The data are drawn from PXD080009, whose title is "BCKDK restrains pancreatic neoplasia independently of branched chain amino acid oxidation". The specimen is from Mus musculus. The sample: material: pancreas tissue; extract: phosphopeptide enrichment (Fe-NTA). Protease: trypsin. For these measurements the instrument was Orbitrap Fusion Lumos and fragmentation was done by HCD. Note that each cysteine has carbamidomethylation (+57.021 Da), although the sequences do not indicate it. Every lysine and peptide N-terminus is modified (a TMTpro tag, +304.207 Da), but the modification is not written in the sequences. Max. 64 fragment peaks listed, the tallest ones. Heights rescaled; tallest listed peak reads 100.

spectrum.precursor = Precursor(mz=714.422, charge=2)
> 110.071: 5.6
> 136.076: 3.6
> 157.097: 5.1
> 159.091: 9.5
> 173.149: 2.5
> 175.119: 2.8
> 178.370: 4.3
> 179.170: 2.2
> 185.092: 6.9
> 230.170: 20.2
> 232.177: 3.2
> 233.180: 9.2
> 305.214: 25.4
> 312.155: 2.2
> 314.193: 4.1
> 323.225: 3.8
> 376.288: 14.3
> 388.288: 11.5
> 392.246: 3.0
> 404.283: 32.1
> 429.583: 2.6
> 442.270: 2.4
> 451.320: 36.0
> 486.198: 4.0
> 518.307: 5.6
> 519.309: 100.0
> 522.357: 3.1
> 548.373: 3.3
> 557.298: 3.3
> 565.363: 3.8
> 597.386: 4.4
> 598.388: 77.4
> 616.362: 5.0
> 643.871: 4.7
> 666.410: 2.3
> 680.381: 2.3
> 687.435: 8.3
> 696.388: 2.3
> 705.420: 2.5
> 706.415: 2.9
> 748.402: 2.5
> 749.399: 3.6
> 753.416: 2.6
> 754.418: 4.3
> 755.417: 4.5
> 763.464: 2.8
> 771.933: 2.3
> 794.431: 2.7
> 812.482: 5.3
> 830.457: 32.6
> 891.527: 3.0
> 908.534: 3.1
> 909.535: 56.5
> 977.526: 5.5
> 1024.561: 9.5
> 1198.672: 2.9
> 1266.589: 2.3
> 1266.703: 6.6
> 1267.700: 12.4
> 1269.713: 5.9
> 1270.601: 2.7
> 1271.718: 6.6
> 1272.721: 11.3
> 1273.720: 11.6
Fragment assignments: 519.309 is b2 | 598.388 is y2 | 909.535 is y5 | 451.320 is y1 | 830.457 is b5 | 404.283 is b1 | 305.214 is intact tag | 376.288 is a1 | 1024.561 is y6 | 977.526 is b6 | 812.482 is y4 | 616.362 is b3 | 705.420 is precursor-18^2 | 696.388 is y3-17 | 312.155 is internal DPV
Plausible peptides:
- VDPVN(deam)FK | very strong
Share of listed intensity explained: 62%; Backbone bonds with an ion: 5 of 6; Precursor neutral mass: 1426.829 Da; Residues whose order the peaks leave open: V4-N5